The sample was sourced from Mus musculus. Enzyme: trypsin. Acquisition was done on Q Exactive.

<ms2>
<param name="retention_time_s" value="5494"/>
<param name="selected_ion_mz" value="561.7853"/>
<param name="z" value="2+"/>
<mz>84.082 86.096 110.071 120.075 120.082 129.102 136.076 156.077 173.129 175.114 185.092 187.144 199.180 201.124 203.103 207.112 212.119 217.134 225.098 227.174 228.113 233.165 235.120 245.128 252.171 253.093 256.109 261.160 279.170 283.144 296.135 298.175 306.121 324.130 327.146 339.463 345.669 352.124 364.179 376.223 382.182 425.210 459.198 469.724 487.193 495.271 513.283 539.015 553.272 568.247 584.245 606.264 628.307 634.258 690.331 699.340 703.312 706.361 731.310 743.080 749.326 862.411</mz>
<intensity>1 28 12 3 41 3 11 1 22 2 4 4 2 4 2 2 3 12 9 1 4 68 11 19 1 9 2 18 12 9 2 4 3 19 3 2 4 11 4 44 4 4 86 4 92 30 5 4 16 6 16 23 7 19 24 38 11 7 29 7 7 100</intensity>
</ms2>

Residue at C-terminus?
Leucine or isoleucine, symbol L/I.

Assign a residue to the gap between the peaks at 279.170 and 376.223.
Observed 97.053, residue mass 97.053, matched to proline (P).

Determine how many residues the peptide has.
Length: 9 residues.

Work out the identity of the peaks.
279.170 -> y2 +FI | 376.223 -> y3 +P | 513.283 -> y4 +H | 628.307 -> y5 +D | 699.340 -> y6 +A | 862.411 -> y7 +Y | 261.160 -> b2 +LF | 495.271 -> y4-H2O | 233.165 -> a2 | 553.272 -> precursor-NH3^2 | 217.134 -> internal PF-CO | 225.098 -> internal DH-CO | 235.120 -> internal HP | 245.128 -> internal PF | 253.093 -> internal DH | 324.130 -> internal ADH | 487.193 -> internal YADH | 86.096 -> L/I immonium | 110.071 -> H immonium | 120.082 -> F immonium | 136.076 -> Y immonium

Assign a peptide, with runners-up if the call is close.
1) LFYADHPFI: 99%

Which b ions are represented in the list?
b2.

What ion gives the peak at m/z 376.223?
The peak at m/z 376.223 is assigned to y3, which represents the last 3 residues (PFI), charge 1+.

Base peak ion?
The signal at m/z 862.411 is annotated y7: the last 7 residues (YADHPFI), charge 1+.